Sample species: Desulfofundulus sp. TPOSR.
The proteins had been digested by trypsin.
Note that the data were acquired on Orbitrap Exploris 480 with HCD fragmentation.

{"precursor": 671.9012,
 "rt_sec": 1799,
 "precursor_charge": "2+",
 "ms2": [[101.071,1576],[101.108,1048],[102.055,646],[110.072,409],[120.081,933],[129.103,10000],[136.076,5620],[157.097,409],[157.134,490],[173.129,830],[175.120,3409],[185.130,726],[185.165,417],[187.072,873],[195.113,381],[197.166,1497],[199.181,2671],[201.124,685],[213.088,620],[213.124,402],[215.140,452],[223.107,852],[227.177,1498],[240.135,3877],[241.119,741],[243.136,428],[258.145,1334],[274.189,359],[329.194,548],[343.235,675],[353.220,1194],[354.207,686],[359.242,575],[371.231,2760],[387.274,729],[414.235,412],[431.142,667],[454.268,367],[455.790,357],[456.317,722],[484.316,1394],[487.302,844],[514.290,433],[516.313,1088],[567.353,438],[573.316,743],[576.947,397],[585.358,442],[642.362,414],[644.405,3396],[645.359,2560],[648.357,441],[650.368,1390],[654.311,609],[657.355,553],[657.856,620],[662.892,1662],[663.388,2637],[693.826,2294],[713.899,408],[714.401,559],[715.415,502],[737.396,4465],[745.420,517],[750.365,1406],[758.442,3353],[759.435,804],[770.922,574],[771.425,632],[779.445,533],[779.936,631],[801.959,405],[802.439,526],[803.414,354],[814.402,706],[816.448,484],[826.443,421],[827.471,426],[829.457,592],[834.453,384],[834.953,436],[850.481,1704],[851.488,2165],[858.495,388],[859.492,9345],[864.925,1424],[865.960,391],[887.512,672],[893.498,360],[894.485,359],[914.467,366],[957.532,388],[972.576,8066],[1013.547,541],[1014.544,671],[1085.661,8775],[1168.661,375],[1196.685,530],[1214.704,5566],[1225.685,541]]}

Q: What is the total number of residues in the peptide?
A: 11 amino acid residues.

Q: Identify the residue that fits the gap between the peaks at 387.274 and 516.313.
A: A gap of 129.039 fits glutamate (E), residue mass 129.043.

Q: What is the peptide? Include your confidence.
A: KEILTLEEIVR
Est. probability: 0.99
Alternative assignments: none

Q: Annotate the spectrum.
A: 175.120 y1 +R, 274.189 y2 +V, 387.274 y3 +I, 516.313 y4 +E, 645.359 y5 +E, 758.442 y6 +L, 859.492 y7 +T, 972.576 y8 +L, 1085.661 y9 +I, 1214.704 y10 +E, 258.145 b2 +KE, 371.231 b3 +I, 484.316 b4 +L, 585.358 b5 +T, 1196.685 y10-H2O, 240.135 b2-H2O, 241.119 b2-NH3, 353.220 b3-H2O, 354.207 b3-NH3, 567.353 b5-H2O, 101.108 a1, 343.235 a3, 456.317 a4, 662.892 prec-H2O(2+), 663.388 prec-NH3(2+), 199.181 internal IL-CO, 215.140 internal LT, 227.177 internal IL, 243.136 internal EI, 102.055 imm(E)

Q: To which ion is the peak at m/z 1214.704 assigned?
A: m/z: 1214.704 | Ion: y10 | Description: the last 10 residues (EILTLEEIVR), charge 1+

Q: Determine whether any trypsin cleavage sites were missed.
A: Yes: after K1 (1 in all).

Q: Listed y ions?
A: y1, y2, y3, y4, y5, y6, y7, y8, y9 and y10.